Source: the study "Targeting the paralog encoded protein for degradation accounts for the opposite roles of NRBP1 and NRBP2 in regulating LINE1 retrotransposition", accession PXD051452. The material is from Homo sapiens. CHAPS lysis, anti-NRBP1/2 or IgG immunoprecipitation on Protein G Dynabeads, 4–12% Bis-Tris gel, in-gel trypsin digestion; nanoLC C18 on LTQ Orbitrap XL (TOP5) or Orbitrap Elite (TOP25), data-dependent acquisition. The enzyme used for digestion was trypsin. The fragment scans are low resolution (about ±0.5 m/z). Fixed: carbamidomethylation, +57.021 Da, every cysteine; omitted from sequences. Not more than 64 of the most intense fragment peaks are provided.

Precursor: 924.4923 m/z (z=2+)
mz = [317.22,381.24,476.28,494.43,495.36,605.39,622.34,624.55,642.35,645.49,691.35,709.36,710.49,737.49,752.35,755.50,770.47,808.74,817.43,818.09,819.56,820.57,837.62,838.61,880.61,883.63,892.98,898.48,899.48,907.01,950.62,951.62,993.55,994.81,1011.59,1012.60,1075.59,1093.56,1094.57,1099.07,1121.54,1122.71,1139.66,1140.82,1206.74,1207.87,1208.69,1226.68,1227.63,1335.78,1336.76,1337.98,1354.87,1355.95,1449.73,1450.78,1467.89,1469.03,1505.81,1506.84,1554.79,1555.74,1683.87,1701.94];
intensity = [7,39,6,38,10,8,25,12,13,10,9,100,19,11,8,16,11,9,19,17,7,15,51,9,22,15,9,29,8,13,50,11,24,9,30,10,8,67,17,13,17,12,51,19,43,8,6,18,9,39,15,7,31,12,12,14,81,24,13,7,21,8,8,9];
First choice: TLQGLEIE[+14.0157]LQSQLSM[+15.9949]K (confidence 0.80); alternatively TIQGLEIE[+14.0157]LQSQLSM[+15.9949]K (confidence 0.10)
Fragment assignments, assuming the first: y3 381.24, y4-H2O 476.28, y4 494.43, y5-NH3 605.39, y5 622.34, b6 642.35, y6-H2O 691.35, y6 709.36, y6 iso1 710.49, b7-H2O 737.49, b7 755.50, y14²⁺ 817.43, y7-H2O 819.56, y7 837.62, y7 iso1 838.61, b8-H2O 880.61, b8 898.48, b8 iso1 899.48, y8 950.62, y8 iso1 951.62, b9-H2O 993.55, b9 1011.59, b9 iso1 1012.60, y9-H2O 1075.59, y9 1093.56, y9 iso1 1094.57, b10 1139.66, b10 iso1 1140.82, y10 1206.74, y10 iso1 1207.87, b11 1226.68, b11 iso1 1227.63, y11 1335.78, b12 1354.87, b12 iso1 1355.95, b13-NH3 1450.78, b13 1467.89, b13 iso1 1469.03, y13 1505.81, y13 iso1 1506.84, b14 1554.79, b14 iso1 1555.74, b15-H2O 1683.87, b15 1701.94